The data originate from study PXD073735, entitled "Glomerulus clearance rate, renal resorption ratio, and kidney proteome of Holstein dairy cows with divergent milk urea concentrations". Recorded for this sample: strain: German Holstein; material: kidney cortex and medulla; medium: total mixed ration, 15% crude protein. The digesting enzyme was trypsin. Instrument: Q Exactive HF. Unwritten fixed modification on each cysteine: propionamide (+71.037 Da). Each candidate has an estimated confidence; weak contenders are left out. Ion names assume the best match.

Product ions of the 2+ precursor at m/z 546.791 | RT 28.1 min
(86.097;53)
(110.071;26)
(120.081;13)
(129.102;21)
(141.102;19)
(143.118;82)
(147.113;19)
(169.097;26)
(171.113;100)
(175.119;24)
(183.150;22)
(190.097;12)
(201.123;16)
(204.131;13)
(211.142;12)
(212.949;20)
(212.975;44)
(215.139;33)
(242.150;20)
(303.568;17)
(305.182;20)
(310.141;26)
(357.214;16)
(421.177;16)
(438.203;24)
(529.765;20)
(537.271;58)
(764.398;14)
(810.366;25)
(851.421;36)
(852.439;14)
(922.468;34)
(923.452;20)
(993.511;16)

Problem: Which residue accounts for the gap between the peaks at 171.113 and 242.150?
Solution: Between the peaks lies a gap of 71.037, matching alanine (A), for which the residue mass is 71.037.

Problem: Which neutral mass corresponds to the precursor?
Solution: Multiplying (m/z − 1.00728) by 2 gives a neutral mass of 1091.567 Da.

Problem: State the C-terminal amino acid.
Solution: The residue is lysine (K).

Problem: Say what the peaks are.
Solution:
* 86.097 = immonium L/I
* 129.102 = y1-H2O
* 143.118 = a2
* 147.113 = y1
* 171.113 = b2
* 242.150 = b3
* 310.141 = y2
* 421.177 = y3-NH3
* 438.203 = y3
* 537.271 = y4
* 764.398 = y6
* 851.421 = y7
* 922.468 = y8
* 993.511 = y9

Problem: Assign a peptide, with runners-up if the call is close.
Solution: VAASNIVQM[Dioxidation]K
How sure: 90%

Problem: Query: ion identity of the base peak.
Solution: At m/z 171.113 the ion is b2, which denotes the first 2 residues (VA), charge 1+.

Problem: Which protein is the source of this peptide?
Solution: Proteasome subunit beta type-2 (PSMB2, Q5E9K0), residues 20 to 29.

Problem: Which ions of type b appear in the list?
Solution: b2 and b3.

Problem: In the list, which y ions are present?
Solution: y1, y2, y3, y4, y6, y7, y8 and y9.